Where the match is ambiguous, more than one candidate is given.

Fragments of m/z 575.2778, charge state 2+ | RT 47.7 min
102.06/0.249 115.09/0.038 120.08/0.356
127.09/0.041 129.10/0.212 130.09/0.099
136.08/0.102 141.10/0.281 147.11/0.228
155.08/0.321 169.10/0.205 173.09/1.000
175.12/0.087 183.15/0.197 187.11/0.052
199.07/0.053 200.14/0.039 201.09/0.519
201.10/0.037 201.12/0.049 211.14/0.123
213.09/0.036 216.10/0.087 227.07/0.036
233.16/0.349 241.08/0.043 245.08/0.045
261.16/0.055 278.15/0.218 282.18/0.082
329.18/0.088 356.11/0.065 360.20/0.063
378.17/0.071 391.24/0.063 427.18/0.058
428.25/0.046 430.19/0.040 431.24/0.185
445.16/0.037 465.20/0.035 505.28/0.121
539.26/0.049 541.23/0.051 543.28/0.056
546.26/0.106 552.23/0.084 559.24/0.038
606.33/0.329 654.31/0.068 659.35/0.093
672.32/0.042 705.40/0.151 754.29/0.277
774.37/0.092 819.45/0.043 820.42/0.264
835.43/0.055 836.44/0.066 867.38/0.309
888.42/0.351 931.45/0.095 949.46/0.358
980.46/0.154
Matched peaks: imm. E 102.06 | y1-H2O 129.10 | y1-NH3 130.09 | y1 147.11 | a2 173.09 | b2 201.09 | y2 278.15 | int(TNI) 329.18 | y3 391.24 | int(VTNI) 428.25 | int(DVTN) 430.19 | b4 445.16 | y4 505.28 | y5 606.33 | y6 705.40 | y7 820.42 | y8-H2O 931.45 | y8 949.46
Rank 1: AEEDVTNIMK
How sure: 0.99
Mods: none | Share of listed intensity explained: 45% | Backbone bonds with an ion: 8 of 9 | Order taken from the database: A1-E2

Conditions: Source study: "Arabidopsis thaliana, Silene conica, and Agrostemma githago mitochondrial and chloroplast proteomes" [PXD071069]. The sample: organism: Arabidopsis thaliana; strain: Col-0; material: purified chloroplasts from rosette leaves; time: about 9 weeks after sowing; medium: potting mix, short day (10 h light); extract: PreOmics iST lysis, S-trap tryptic digest. The protease here was trypsin. The fragmentation method was HCD, and the measurements were made on Q Exactive HF.